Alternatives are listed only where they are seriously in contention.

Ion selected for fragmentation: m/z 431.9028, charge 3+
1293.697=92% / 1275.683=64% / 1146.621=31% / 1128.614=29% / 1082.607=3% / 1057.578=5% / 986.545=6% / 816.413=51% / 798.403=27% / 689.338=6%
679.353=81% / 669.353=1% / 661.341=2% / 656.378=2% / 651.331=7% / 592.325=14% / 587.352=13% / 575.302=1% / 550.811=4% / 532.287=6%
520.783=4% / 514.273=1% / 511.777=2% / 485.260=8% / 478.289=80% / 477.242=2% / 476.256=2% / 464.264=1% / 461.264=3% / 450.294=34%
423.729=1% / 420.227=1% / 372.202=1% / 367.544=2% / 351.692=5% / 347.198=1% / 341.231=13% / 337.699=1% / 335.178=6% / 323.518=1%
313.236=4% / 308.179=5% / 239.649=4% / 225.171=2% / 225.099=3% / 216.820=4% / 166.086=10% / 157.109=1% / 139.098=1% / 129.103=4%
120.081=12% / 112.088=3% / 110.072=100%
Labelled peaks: 110.072 [imm. H], 112.088 [imm. R-NH3], 120.081 [imm. F], 166.086 [y1], 225.099 [int HS], 239.649 [b4++], 308.179 [b5++], 313.236 [a3], 341.231 [b3], 351.692 [b6++], 372.202 [int SQR], 450.294 [a4], 461.264 [b4-NH3], 464.264 [y4], 477.242 [y8++], 478.289 [b4], 485.260 [b8-NH3++], 520.783 [b9-NH3++], 575.302 [y5-NH3], 592.325 [y5], 661.341 [y6-H2O], 679.353 [y6], 798.403 [y7-H2O], 816.413 [y7], 986.545 [b8], 1057.578 [b9], 1128.614 [b10], 1293.697 [prec]
Match: RLAHHSQRAAF
Confidence: 99%
Modifications: none | Chemical formula: C56H88N22O14 | Precursor error: +1.2 ppm | Matched intensity: 78% | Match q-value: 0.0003 | Protein: Tubulin polyglutamylase complex subunit 1 (TPGS1, Q6ZTW0) | Residues: 106-116 | Precursor neutral mass: 1292.687 Da | Order taken from the database: R1-A3

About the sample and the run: organism=Homo sapiens. Enzyme: none (no digestion step). Run on orbitrap.